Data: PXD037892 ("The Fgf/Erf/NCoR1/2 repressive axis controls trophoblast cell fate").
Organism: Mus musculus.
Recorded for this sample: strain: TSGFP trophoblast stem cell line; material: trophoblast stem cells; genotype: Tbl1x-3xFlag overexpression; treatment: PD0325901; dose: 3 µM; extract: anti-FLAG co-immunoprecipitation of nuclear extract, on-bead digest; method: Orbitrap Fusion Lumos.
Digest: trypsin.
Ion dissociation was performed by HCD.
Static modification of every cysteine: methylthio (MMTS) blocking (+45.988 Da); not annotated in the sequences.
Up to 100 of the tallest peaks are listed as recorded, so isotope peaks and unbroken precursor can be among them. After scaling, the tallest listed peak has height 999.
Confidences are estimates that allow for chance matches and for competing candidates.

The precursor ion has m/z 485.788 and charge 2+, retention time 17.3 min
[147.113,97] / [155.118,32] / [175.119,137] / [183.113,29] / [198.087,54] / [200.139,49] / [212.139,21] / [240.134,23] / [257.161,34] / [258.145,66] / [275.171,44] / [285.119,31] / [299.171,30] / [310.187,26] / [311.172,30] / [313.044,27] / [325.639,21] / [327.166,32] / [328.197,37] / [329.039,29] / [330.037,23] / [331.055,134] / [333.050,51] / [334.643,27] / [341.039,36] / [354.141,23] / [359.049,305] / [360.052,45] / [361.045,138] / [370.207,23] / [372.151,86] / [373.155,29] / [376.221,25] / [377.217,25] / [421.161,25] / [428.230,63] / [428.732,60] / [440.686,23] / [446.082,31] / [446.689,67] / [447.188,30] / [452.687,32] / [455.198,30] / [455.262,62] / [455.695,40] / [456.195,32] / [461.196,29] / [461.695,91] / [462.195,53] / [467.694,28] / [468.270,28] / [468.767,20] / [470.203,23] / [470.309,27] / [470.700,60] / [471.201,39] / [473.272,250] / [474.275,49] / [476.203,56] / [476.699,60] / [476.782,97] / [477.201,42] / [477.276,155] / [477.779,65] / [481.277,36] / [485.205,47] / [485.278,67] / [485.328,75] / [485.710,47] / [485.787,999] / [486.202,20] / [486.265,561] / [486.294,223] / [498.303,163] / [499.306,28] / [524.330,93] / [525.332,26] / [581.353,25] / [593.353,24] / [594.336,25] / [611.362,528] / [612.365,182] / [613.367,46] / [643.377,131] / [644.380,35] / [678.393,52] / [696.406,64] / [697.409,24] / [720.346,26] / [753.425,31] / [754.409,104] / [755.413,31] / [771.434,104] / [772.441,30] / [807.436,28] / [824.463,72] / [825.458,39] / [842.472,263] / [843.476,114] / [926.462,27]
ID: KAQGLPTQK
Conf.: near certain
Formula: C42H75N13O13; Calculated monoisotopic mass: 969.5607 Da; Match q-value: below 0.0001; Source protein: Nucleolar and coiled-body phosphoprotein 1 (Nolc1, E9Q5C9); Measured neutral mass: 969.561 Da; Residues whose order the peaks leave open: G4-L5
Assigned peaks: 147.113 = y1; 183.113 = b2-NH3; 200.139 = b2; 257.161 = y2-H2O; 258.145 = y2-NH3; 275.171 = y2; 299.171 = internal QGL; 310.187 = b3-H2O; 311.172 = b3-NH3; 327.166 = internal PTQ; 328.197 = b3; 370.207 = internal AQGL; 376.221 = y3; 377.217 = y7-H2O 2+; 455.262 = y4-H2O; 470.309 = a5; 473.272 = y4; 474.275 = y4 M+1; 476.782 = p-H2O 2+; 477.276 = p-NH3 2+; 477.779 = p-NH3 2+ M+1; 481.277 = b5-NH3; 485.787 = p 2+; 498.303 = b5; 499.306 = b5 M+1; 643.377 = y6; 644.380 = y6 M+1; 678.393 = b7-H2O; 696.406 = b7; 697.409 = b7 M+1; 753.425 = y7-H2O; 754.409 = y7-NH3; 755.413 = y7-NH3 M+1; 771.434 = y7; 772.441 = y7 M+1; 807.436 = b8-NH3; 824.463 = b8; 842.472 = y8; 843.476 = y8 M+1